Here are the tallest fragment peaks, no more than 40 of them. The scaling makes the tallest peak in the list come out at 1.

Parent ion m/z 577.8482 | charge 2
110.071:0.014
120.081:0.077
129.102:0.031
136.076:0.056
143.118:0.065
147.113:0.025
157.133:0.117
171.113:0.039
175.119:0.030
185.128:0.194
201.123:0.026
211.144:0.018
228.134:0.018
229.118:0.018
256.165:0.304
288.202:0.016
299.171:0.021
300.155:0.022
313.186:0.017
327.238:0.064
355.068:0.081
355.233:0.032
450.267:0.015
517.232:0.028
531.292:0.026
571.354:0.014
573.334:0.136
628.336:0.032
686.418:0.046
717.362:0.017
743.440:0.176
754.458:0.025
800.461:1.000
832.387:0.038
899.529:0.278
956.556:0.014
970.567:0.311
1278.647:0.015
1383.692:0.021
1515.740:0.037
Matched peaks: 175.12 -> y1+, 288.20 -> y2+, 573.33 -> y5+, 686.42 -> y6+, 743.44 -> y7+, 800.46 -> y8+, 899.53 -> y9+, 450.27 -> y9++, 970.57 -> y10+, 185.13 -> b2+, 256.17 -> b3+, 355.23 -> b4+, 157.13 -> a2+, 327.24 -> a4+, 143.12 -> internal-AV-CO, 171.11 -> internal-AV, 201.12 -> internal-S[+27.9949]I-CO, 228.13 -> internal-AVG, 229.12 -> internal-S[+27.9949]I
Sequences that fit:
  ALAVGGLGS[+27.9949]IIR	probable, 85%
Modified residues: formylation on S9
Formula: C51H91N15O15
Calculated mass: 1153.6819 Da
Precursor mass error: -0.1 ppm
Bond coverage: 8 of 11
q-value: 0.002
Protein: Actin-related protein 2/3 complex subunit 5-like protein (Arpc5l, Q9D898)
Measured neutral mass: 1153.682 Da

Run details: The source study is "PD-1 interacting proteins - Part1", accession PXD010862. Sample organism: Mus musculus. The sample: material: CD4+ effector T cells; extract: Strep-Tactin affinity purification of PD-1 complexes. The protease here was trypsin. The spectra were recorded on Orbitrap Fusion Lumos. Charge deconvolution was applied to those fragments whose charge was readable.